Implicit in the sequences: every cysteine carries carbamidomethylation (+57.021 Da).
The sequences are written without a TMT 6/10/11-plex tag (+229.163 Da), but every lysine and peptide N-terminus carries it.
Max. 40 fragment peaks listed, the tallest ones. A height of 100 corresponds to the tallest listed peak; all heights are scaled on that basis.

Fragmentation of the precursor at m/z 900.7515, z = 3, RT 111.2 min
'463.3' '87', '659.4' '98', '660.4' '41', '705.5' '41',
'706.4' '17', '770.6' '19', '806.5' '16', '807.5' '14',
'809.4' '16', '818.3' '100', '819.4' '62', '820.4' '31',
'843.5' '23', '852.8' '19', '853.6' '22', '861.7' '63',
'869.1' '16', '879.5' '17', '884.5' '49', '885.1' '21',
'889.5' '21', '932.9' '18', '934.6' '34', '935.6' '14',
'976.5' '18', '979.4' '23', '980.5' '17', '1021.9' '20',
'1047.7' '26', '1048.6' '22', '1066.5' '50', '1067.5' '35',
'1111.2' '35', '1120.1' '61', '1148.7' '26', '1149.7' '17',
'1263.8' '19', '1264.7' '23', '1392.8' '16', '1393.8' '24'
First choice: SQFITQLTDENQSCCPVCQR - 0.99
Formula: C107[13C]4H179N32[15N]O39S3; Monoisotopic mass: 2699.2305 Da; Bonds covered: 11 of 19; From protein: DNA repair protein RAD50 (RAD50, Q92878); Position in protein: 667-686; Organism: Homo sapiens; Measured neutral mass: 2699.233 Da; Specificity: one end was not made by the enzyme
Explained peaks:
463.3  y3
659.4  y5
819.4  y6
979.4  y7
1066.5  y8
705.5  b4
806.5  b5
934.6  b6
1047.7  b7
1148.7  b8
1392.8  b10
818.3  b12++
861.7  b13++
1021.9  b15++
1263.8  b9 or b19++
660.4  y5 isotope
706.4  b4 isotope
820.4  y6 isotope
935.6  b6 isotope
980.5  y7 isotope
1067.5  y8 isotope
1149.7  b8 isotope

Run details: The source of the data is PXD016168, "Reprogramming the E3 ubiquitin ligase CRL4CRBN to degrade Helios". Sample source (organism): Homo sapiens. The sample: run type: fraction series; strain: Jurkat; material: cells; health: T-cell acute lymphoblastic leukemia cell line; time: 4 hours; tmt channels: vehicle (DMSO) x3, ALV1 1 µM, ALV2 1 µM; fraction: 22. The sample was digested using trypsin. MS2 spectra: CID, acquired on Orbitrap Fusion Lumos. Low-resolution MS/MS; allow 0.5 m/z on fragment masses.